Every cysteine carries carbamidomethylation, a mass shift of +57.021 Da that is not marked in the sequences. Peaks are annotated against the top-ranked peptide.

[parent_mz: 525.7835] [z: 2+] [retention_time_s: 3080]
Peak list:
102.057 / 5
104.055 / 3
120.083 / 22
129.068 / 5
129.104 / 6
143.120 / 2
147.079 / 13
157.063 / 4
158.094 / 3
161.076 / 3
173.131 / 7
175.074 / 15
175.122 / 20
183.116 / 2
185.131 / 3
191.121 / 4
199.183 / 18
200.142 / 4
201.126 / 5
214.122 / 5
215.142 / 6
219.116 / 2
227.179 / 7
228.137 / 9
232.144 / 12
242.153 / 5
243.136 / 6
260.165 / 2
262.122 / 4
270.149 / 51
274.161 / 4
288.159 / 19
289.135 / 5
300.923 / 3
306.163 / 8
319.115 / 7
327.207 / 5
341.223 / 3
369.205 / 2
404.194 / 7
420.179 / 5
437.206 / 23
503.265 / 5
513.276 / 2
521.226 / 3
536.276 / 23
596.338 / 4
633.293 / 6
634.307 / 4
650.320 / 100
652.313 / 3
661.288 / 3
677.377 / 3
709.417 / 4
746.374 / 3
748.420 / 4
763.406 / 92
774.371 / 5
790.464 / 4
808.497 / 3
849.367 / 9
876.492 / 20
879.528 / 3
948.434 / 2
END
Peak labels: y1 +R 175.12; y2 +M 306.16; y3 +M 437.21; y4 +V 536.28; y5 +N 650.32; y6 +I 763.41; y7 +I 876.49; b2 +SS 175.07; b3 +I 288.16; y1-NH3 158.09; y2-NH3 289.14; y3-NH3 420.18; y5-NH3 633.29; y6-NH3 746.37; b2-H2O 157.06; b3-H2O 270.15; a2 147.08; a3 260.17; SI-CO internal 173.13; SI-H2O internal 183.12; II-CO internal 199.18; IN-CO internal 200.14; SI internal 201.13; II internal 227.18; IN internal 228.14; INV internal 327.21; IIN internal 341.22; M immonium 104.06
Putative peptide: SSIINVMMR 99%
Modified residues: none
Molecular formula: C43H79N13O13S2
Monoisotopic mass: 1049.5362 Da
Matched intensity: 73%
Precursor neutral mass: 1049.552 Da
Apparently also in the isolation window: VNQLELAVINLHGR, 3+, precursor 525.98. Ions: b2 214.12; y2 232.14; y3 369.21; y5 596.34; y6 709.42; y8 879.53

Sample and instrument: Experimental condition: material: bacterial cells; medium: meat simulation medium; time: exponential growth phase. Proteolytic enzyme: trypsin. The instrument was Q Exactive HF-X, and the fragmentation method was HCD.